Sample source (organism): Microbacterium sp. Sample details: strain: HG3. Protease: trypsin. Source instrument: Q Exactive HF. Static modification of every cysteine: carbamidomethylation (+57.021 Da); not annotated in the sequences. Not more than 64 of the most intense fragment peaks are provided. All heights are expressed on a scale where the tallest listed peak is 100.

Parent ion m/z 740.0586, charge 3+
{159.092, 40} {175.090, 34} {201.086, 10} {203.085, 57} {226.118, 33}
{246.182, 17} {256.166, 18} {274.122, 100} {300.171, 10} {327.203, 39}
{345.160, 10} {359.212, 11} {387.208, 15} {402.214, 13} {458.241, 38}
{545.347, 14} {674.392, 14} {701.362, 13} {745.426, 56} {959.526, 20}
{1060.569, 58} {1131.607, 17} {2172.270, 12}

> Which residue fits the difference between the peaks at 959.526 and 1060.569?
They sit 101.043 apart, and that matches threonine (T) (residue mass 101.048).

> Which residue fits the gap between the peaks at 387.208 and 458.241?
The gap equals 71.033 and corresponds to alanine (A), which has a residue mass of 71.037.

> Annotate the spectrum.
159.092	immonium W
175.090	a2
201.086	AE internal
203.085	b2
226.118	PQ internal
246.182	y2
256.166	AAL internal
274.122	b3
300.171	WL internal
327.203	AALA internal
359.212	a4
387.208	b4
458.241	b5
545.347	y4
674.392	y5
745.426	y6
959.526	y8
1060.569	y9
1131.607	y10

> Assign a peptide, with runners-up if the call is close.
MAALAPQGFSLATDVAEWLVK (99%)

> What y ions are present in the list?
y2, y4, y5, y6, y8, y9 and y10.

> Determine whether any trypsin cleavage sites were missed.
No missed sites.

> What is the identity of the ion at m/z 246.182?
m/z 246.182 is identified as y2, representing the last 2 residues (VK), charge 1+.